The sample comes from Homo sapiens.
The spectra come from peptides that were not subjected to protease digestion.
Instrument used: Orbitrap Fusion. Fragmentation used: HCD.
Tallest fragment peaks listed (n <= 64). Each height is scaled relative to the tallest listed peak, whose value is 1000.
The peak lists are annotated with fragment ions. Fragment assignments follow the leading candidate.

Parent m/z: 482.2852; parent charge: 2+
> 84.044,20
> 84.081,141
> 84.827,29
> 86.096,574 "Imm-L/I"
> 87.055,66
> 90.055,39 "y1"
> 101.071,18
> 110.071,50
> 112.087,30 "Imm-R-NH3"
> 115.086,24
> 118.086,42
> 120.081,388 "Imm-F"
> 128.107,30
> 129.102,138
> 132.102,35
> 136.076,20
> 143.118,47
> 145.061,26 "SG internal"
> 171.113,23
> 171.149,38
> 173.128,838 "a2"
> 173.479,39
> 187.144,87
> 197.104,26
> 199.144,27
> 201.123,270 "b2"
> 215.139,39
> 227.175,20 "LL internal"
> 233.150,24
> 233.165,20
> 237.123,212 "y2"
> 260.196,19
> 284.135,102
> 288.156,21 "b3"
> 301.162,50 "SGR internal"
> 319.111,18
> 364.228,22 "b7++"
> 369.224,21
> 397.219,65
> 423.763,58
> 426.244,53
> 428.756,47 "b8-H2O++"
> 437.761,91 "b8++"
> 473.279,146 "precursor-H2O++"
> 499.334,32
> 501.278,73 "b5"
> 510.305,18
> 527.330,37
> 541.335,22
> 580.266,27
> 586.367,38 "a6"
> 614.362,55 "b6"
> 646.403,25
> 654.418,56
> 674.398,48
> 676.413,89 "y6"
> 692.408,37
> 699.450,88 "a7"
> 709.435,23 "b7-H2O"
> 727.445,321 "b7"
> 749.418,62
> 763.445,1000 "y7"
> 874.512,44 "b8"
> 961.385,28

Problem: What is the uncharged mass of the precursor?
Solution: 962.556 Da, where the mass equals 2 times (m/z − 1.00728).

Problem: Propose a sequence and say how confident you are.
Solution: SLSGRLLFA - 99%

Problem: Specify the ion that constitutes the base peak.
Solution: m/z 763.445 is due to y7, that is, the last 7 residues (SGRLLFA), charge 1+.

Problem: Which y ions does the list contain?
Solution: y1, y2, y6 and y7.

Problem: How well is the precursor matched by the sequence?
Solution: Against the calculated m/z of 482.2847, the error is +1.0 ppm.

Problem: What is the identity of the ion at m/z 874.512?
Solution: At m/z 874.512 the ion is b8, which denotes the first 8 residues (SLSGRLLF), charge 1+.